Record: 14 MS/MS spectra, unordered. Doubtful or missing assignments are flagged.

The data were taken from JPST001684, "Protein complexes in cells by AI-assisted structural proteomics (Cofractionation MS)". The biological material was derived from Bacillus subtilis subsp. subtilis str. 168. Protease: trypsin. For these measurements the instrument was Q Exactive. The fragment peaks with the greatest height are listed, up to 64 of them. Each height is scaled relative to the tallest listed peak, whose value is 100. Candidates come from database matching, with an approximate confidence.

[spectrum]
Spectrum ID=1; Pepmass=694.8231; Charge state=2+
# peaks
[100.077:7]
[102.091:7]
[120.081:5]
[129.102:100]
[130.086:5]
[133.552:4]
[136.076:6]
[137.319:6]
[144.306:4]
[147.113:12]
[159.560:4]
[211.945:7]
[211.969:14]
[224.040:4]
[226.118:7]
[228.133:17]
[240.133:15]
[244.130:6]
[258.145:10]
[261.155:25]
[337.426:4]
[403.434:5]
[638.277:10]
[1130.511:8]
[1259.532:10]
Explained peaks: y1 +K = 147.11 | y2 +N = 261.16 | y5 +FDD = 638.28 | y9 = 1130.51 | y10 +E = 1259.53 | b2 +KE = 258.15 | y1-H2O = 129.10 | y1-NH3 = 130.09 | y2-NH3 = 244.13 | b2-H2O = 240.13 | Imm-F = 120.08 | Imm-Y = 136.08
Best match: KEYETVFDDNK via the M+1 peak
Posterior probability: 99%
PTMs: none
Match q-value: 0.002

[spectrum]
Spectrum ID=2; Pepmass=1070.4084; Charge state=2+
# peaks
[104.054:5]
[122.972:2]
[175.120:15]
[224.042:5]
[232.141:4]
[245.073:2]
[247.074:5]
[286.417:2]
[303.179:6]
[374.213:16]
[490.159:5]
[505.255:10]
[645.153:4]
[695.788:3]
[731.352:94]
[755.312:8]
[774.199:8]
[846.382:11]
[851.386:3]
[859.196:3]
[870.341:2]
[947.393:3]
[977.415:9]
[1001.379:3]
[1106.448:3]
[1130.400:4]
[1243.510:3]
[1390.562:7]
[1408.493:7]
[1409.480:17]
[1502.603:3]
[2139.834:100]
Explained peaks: y1 +R = 175.12 | y2 +Q = 303.18 | y3 +A = 374.21 | y4 +M = 505.26 | y6 +PE = 731.35 | y7 +D = 846.38 | y8 +M = 977.42 | y9 +E[+23.9581] = 1130.40 | y10 +L = 1243.51 | y11 +F = 1390.56 | y11^2 = 695.79 | b2 +MD = 247.07 | b4 +EN = 490.16 | b11 = 1409.48 | y12-NH3 = 1502.60 | Imm-M = 104.05
Best match: MDENMEFLEMDPEMAQR plus an aluminium ion in place of three protons (+23.958 Da), site not determined
Posterior probability: 90%

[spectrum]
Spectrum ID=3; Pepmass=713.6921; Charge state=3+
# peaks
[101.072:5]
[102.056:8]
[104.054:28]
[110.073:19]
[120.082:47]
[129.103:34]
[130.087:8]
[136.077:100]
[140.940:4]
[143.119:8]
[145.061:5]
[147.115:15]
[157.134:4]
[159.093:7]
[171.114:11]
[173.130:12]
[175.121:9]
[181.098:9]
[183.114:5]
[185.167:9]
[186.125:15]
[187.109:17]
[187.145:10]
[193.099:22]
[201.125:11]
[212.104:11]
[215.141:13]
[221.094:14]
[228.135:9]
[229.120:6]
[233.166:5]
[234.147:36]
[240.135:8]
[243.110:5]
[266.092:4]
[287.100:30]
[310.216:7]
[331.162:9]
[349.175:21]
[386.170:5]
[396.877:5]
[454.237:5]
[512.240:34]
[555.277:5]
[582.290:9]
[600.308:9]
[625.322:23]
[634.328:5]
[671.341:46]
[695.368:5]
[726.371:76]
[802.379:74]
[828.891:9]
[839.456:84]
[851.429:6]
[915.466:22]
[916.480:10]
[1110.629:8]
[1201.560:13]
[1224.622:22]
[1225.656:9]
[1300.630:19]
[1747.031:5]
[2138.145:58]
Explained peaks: y1 +K = 147.12 | y2 +S = 234.15 | y3 +D = 349.18 | y4 +Y = 512.24 | y5 +L = 625.32 | y6 +T = 726.37 | y7 +L = 839.46 | y11 = 1224.62 | b5 = 600.31 | b6 +A = 671.34 | b7 +M = 802.38 | b8 +L = 915.47 | b11 +N[+0.9840]GN = 1201.56 | b12 +V = 1300.63 | y1-H2O = 129.10 | y1-NH3 = 130.09 | y3-H2O = 331.16 | b2-NH3 = 240.14 | b2-H2O^2 = 120.08 | b5-H2O = 582.29 | int. LT-CO = 187.15 | int. VE-CO = 201.13 | int. LT = 215.14 | int. QV = 228.14 | int. VE = 229.12 | int. N[+0.9840]GN = 287.10 | int. N[+0.9840]GNV = 386.17 | Imm-Q = 101.07 | Imm-E = 102.06 | Imm-M = 104.05 | Imm-Y = 136.08
Best match: KQVEDAMLN[+0.9840]GNVLTLYDSK
Posterior probability: 80%
Other possibilities: KQVEDAMLNGN[+0.9840]VLTLYDSK (prob. 15%)

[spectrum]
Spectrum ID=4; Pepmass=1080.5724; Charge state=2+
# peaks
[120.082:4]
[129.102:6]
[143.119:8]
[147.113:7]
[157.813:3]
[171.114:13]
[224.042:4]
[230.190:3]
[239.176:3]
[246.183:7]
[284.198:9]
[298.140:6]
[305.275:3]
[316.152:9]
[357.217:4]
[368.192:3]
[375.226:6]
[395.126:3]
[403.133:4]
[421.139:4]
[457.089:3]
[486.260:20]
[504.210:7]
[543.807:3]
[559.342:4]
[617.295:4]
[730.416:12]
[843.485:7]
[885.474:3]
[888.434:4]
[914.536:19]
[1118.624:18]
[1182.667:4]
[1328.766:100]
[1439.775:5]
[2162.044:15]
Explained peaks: y1 +K = 147.11 | y2 +V = 246.18 | y3 +E = 375.23 | y5 +AL = 559.34 | y7 +GN = 730.42 | y9 +AI = 914.54 | y11 +GF = 1118.62 | y13 +PL = 1328.77 | b2 +AV = 171.11 | b3 +I = 284.20 | b5 +SD = 486.26 | b6 +M = 617.30 | y1-H2O = 129.10 | y3-H2O = 357.22 | a2 = 143.12 | int. ISD-H2O = 298.14 | int. ISD = 316.15 | int. SDMS = 421.14 | Imm-F = 120.08
Best match: AVISDMSQPLGFAIGNALEVK
Posterior probability: 99%
PTMs: none
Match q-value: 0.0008
Cleavage: one end was not made by the enzyme

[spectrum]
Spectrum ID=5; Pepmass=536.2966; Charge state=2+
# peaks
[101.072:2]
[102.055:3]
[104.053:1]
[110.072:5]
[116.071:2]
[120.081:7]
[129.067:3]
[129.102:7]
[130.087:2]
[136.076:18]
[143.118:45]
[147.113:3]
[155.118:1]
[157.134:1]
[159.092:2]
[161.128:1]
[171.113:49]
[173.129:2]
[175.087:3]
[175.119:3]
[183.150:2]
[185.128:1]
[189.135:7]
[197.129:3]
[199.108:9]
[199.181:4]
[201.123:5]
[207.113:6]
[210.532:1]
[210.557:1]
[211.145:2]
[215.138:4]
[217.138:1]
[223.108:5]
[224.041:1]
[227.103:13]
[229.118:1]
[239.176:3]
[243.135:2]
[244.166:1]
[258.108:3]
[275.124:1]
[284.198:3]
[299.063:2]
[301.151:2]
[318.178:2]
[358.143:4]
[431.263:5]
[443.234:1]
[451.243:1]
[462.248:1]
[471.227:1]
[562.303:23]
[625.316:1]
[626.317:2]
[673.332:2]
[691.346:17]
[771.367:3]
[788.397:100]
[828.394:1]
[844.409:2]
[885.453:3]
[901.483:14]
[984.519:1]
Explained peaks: y1 +R = 175.12 | y2 +E[+14.0157] = 318.18 | y3 +I = 431.26 | y4 +M = 562.30 | y5 +E = 691.35 | y6 +P = 788.40 | y7 +L = 901.48 | y7^2 = 451.24 | b2 +AV = 171.11 | b3 +L = 284.20 | y2-NH3 = 301.15 | y5-H2O = 673.33 | y6-NH3 = 771.37 | a2 = 143.12 | int. LP-CO = 183.15 | int. PE-CO = 199.11 | int. LP = 211.15 | int. PE = 227.10 | int. PEM = 358.14 | int. LPEM = 471.23 | Imm-E = 102.06 | Imm-M = 104.05
Best match: AVLPEMIE[+14.0157]R
Posterior probability: 65%
Other possibilities: AVLPEMIER[+14.0157] (prob. 25%)

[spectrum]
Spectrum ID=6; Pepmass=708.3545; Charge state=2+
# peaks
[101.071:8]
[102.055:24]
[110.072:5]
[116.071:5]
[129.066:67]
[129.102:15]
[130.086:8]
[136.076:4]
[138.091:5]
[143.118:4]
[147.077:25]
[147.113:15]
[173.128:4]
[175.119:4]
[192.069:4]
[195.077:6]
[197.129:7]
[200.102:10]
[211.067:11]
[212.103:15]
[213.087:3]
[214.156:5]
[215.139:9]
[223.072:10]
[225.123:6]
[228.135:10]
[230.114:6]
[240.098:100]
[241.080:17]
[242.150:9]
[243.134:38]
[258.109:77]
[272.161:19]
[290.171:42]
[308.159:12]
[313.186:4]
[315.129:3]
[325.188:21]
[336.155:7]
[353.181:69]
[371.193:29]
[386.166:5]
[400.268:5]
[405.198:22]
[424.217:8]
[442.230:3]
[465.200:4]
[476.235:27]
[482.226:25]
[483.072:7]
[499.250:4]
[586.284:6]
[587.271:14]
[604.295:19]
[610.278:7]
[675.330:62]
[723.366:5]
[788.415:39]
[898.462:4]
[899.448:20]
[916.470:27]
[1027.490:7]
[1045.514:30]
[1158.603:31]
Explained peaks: y1 +K = 147.11 | y2 +E[+14.0157] = 290.17 | y3 +D = 405.20 | y4 +A = 476.24 | y5 +Q = 604.30 | y6 +A = 675.33 | y7 +L = 788.42 | y8 +Q = 916.47 | y9 +E = 1045.51 | y10 +L = 1158.60 | b2 +EQ = 258.11 | b3 +L = 371.19 | y1-H2O = 129.10 | y1-NH3 = 130.09 | y2-H2O = 272.16 | y5-H2O = 586.28 | y5-NH3 = 587.27 | y8-H2O = 898.46 | y8-NH3 = 899.45 | b2-H2O = 240.10 | b2-NH3 = 241.08 | b3-H2O = 353.18 | b4-H2O = 482.23 | b5-H2O = 610.28 | b6-H2O = 723.37 | a1 = 102.06 | a2 = 230.11 | int. AQ = 200.10 | int. QL-CO = 214.16 | int. LE-CO = 215.14 | int. LE-H2O = 225.12 | int. QL = 242.15 | int. LE = 243.13 | int. QLA = 313.19 | int. QAD = 315.13 | int. AQAD = 386.17 | int. EQLA = 442.23 | int. QLEQ = 499.25 | Imm-Q = 101.07
Best match: EQLEQLAQADE[+14.0157]K
Posterior probability: 90%
PTMs: methylation on E11
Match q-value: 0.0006

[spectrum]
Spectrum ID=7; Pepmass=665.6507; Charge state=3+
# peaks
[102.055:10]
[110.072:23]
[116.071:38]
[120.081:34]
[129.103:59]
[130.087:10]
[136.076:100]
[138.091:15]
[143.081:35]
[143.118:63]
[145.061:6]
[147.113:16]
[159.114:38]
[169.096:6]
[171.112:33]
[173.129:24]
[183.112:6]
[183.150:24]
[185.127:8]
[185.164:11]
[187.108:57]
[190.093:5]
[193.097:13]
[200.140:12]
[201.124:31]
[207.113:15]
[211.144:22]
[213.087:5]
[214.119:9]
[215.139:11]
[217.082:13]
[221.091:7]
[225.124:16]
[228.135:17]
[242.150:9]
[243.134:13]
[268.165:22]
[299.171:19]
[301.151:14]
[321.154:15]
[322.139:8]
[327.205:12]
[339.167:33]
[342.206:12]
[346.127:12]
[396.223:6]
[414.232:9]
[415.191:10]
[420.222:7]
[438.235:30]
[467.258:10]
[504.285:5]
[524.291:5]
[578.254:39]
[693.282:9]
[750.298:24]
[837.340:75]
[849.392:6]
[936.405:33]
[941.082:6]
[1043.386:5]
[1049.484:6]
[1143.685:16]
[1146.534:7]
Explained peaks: y1 +K = 147.11 | y3 +GN[-17.0265] = 301.15 | y4 +N = 415.19 | y5 +Y = 578.25 | y6 +D = 693.28 | y7 +G = 750.30 | y8 +S = 837.34 | y9 +V = 936.41 | y10 +L = 1049.48 | y11 +P = 1146.53 | b2 +GI = 171.11 | b5 +LGY = 504.29 | b8 +SEE = 849.39 | y1-H2O = 129.10 | y1-NH3 = 130.09 | a2 = 143.12 | Imm-E = 102.06 | Imm-Y = 136.08
Best match: GILGYSEEPLVSGDYNGN[-17.0265]K
Posterior probability: 65%
Other possibilities: GILGYSEEPLVSGDYN[-17.0265]GNK (prob. 10%); another sequence or form (prob. 25%)

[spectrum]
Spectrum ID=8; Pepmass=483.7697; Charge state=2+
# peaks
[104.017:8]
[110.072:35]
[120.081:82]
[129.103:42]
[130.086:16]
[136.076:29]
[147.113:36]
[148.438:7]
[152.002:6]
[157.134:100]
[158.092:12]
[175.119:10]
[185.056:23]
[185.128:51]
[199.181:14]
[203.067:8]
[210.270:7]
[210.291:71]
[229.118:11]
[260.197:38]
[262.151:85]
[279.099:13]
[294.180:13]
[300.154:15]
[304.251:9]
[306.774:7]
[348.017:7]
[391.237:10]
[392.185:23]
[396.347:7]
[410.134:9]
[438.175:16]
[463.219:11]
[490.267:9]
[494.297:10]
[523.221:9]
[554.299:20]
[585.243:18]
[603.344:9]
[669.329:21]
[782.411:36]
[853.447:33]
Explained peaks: y1 +K = 147.11 | y2 +L = 260.20 | y3 +M = 391.24 | y4 +Y = 554.30 | y5 +D = 669.33 | y6 +L = 782.41 | y7 +A = 853.45 | b2 +IA = 185.13 | y1-H2O = 129.10 | y1-NH3 = 130.09 | a2 = 157.13 | int. ALD = 300.15 | int. ALDY = 463.22 | int. LDYM = 523.22 | Imm-Y = 136.08
Best match: IALDYMLK
Posterior probability: 99%
PTMs: none
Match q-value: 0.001

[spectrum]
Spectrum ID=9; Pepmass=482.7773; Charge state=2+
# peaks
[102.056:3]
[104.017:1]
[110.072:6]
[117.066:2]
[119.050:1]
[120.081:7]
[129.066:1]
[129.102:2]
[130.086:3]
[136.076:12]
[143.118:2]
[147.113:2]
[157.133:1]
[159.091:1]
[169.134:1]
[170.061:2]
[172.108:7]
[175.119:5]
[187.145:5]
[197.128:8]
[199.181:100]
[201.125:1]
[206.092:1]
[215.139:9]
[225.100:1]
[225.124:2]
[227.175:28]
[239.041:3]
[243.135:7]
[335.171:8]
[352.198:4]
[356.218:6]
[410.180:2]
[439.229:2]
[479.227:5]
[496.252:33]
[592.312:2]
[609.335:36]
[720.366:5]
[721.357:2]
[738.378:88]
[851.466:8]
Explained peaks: y2 +YR[+14.0157] = 352.20 | y3 +S = 439.23 | y4 +G = 496.25 | y5 +I = 609.34 | y6 +E = 738.38 | y7 +I = 851.47 | b2 +LI = 227.18 | b3 +E = 356.22 | y1-NH3 = 172.11 | y2-NH3 = 335.17 | y4-NH3 = 479.23 | y5-NH3 = 592.31 | y6-H2O = 720.37 | y6-NH3 = 721.36 | a2 = 199.18 | int. IE-CO = 215.14 | int. IE-H2O = 225.12 | int. IE = 243.14 | Imm-E = 102.06 | Imm-Y = 136.08
Best match: LIEIGSYR[+14.0157]
Posterior probability: 80%
Other possibilities: another sequence or form (prob. 20%)

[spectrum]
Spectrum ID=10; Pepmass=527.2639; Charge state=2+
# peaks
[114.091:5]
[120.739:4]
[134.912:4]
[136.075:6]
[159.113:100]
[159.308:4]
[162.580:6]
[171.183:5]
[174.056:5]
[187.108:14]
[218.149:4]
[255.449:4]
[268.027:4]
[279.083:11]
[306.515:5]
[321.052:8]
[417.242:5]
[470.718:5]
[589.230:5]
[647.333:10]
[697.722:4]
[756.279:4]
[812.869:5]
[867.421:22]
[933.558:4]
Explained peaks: y2 +AK = 218.15 | y4 +AQ = 417.24 | y6 +TE = 647.33 | y8 +GY = 867.42 | b2 +SV = 187.11 | a2 = 159.11 | Imm-Y = 136.08
Best match: SVGYTEAQAK
Posterior probability: 75%
Other possibilities: another sequence or form (prob. 25%)

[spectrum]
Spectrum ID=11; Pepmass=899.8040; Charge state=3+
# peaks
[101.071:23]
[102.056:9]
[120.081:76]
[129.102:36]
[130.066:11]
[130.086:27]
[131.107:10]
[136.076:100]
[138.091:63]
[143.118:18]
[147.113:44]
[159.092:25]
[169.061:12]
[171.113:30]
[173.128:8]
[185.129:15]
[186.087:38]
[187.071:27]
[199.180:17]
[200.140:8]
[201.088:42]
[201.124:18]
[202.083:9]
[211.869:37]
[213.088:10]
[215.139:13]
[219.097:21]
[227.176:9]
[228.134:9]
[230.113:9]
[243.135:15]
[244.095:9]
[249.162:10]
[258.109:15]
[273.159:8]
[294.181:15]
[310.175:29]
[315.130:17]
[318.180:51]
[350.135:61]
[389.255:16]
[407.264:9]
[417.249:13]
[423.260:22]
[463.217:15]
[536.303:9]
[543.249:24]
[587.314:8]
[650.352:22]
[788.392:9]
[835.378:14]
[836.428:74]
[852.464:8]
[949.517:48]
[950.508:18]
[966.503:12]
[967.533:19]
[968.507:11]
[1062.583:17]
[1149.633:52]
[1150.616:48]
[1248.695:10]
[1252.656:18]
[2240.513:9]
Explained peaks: y1 +K = 147.11 | y2 +F = 294.18 | y3 +L = 407.26 | y4 +E = 536.30 | y5 +N = 650.35 | y6 +W = 836.43 | y7 +L = 949.52 | y8 +I = 1062.58 | y9 +S = 1149.63 | y10 +V = 1248.70 | b2 +VA = 171.11 | b3 +F = 318.18 | b4 +V = 417.25 | y1-H2O = 129.10 | y1-NH3 = 130.09 | y3-H2O = 389.26 | b6-H2O = 587.31 | b8-H2O = 788.39 | a2 = 143.12 | int. QGE = 315.13 | Imm-Q = 101.07 | Imm-E = 102.06 | Imm-F = 120.08 | Imm-W = 159.09
Best match: VAFVSTNSVTQGEQVSILWNELFK via the M+1 peak
Posterior probability: 98%
PTMs: none
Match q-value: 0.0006

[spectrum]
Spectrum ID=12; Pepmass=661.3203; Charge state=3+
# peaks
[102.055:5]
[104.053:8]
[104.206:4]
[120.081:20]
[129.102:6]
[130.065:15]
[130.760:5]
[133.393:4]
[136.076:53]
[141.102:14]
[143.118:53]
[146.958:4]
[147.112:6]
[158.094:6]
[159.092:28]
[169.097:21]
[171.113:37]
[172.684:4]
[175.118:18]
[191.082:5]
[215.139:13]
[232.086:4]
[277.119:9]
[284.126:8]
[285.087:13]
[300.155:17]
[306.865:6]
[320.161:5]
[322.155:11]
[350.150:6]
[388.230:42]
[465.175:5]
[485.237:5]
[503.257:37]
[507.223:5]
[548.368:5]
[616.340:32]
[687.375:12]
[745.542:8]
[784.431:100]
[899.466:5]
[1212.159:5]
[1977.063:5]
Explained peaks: y1 +R = 175.12 | y3 +NV = 388.23 | y4 +N[+0.9840] = 503.26 | y5 +L = 616.34 | y6 +A = 687.38 | y7 +P = 784.43 | y8 +D = 899.47 | b2 +GL = 171.11 | b3 +E = 300.16 | y1-NH3 = 158.09 | a2 = 143.12 | int. PA-CO = 141.10 | int. PA = 169.10 | int. EF = 277.12 | int. DPA = 284.13 | int. GVY = 320.16 | int. YW-CO = 322.16 | int. YW = 350.15 | int. YWD = 465.18 | Imm-E = 102.06 | Imm-M = 104.05 | Imm-F = 120.08 | Imm-Y = 136.08 | Imm-W = 159.09
Best match: GLEFMGVYWDPALN[+0.9840]NVR
Posterior probability: 98%
PTMs: deamidation on N14
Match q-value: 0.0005

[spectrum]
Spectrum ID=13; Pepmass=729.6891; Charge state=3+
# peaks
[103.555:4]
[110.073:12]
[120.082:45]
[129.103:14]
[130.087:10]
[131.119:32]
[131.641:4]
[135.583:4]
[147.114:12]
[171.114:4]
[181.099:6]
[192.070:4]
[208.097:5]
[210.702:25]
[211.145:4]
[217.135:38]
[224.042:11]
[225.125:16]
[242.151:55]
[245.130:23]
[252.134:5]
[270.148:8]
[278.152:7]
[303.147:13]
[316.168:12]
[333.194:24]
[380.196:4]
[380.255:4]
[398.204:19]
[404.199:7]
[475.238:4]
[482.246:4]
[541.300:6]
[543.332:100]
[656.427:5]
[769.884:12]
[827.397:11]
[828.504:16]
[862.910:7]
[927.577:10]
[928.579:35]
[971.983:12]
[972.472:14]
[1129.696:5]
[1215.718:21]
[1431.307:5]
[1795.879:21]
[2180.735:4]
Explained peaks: y1 +K = 147.11 | y2 +M = 278.15 | y4 +GF = 482.25 | y14^2 = 769.88 | y15^2 +N[+0.9840] = 827.40 | y16^2 +A = 862.91 | y17 +A = 1795.88 | y18^2 +F = 971.98 | b2 +FP = 245.13 | y1-H2O = 129.10 | y1-NH3 = 130.09 | a2 = 217.14 | int. PFA = 316.17 | Imm-F = 120.08
Best match: FPFAAN[+0.9840]GRALSLNETDGFMK
Posterior probability: 85%
Other possibilities: another sequence or form (prob. 15%)
PTMs: deamidation on N6
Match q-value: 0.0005

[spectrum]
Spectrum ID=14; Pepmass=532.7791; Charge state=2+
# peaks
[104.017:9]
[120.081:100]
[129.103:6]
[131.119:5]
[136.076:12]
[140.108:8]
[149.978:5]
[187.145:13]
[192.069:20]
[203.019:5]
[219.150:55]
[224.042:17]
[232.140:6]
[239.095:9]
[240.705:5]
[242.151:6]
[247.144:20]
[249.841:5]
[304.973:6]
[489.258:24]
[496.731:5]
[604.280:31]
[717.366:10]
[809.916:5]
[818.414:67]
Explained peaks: y2 +GR = 232.14 | y4 +WA = 489.26 | y5 +D = 604.28 | y6 +I = 717.37 | y7 +T = 818.41 | b2 +VF = 247.14 | a2 = 219.15 | Imm-F = 120.08
Best match: VFTIDWAGR
Posterior probability: 99%
PTMs: none
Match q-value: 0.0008
Cleavage: one end was not made by the enzyme